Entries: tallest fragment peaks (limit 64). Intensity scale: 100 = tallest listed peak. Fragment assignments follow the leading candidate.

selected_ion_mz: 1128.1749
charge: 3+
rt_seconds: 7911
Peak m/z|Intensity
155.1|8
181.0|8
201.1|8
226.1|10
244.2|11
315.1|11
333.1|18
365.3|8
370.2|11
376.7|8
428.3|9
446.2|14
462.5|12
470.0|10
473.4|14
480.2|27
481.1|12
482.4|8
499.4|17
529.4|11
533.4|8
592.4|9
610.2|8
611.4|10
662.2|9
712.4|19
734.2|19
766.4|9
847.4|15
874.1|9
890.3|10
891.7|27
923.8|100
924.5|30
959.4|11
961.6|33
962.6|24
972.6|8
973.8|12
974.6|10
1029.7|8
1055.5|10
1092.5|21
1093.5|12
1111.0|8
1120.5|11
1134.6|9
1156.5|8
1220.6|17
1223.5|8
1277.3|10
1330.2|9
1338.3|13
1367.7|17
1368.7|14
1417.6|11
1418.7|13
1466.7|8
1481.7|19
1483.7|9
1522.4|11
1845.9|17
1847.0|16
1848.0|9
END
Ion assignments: y16++ (923.8) | b9 (961.6) | y4 (480.2) | b9 M+1 (962.6) | b10 (1092.5) | y12 (1481.7) | y6 (712.4) | y3 (333.1) | y10 (1220.6) | y11 (1367.7) | b5 (499.4) | y16 (1845.9) | y16 M+1 (1847.0) | y11 M+1 (1368.7) | b10 M+1 (1093.5) | y4 M+1 (481.1) | y17++ (959.4) | y3-H2O (315.1) | b8 (890.3) | y5 (611.4) | b6 (662.2) | b4 (428.3) | b13 (1466.7) | y8 (972.6) | b11 (1223.5)
Putative IDs:
* NPTDAYLDAMMNEAPGPINFTM(+15.99)FLTMFGEK, high
Elemental formula: C150H224N34O47S4
Matched intensity: 51%
Backbone bonds with an ion: 17 of 29
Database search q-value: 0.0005
Source protein: Myosin regulatory light chain 12B (MYL12B, O14950)
Residues: 64-93
Organism: Homo sapiens

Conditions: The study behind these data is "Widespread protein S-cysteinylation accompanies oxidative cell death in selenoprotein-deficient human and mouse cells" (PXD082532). Organisms in this study: Homo sapiens and Mus musculus. In situ TCA precipitation, lysis with NEM thiol blocking, acetone re-precipitation, in-gel trypsin digestion; C18 nanoLC 130-min gradient, Orbitrap Fusion Lumos with FAIMS (-40/-55/-70 V), DDA with HCD and ion-trap MS2. Sample details: extract: in-gel tryptic digest. Digestion was done with trypsin. The spectra come from Orbitrap Fusion Lumos, and fragmentation was by HCD. MS2 resolution: low (0.5 m/z tolerance).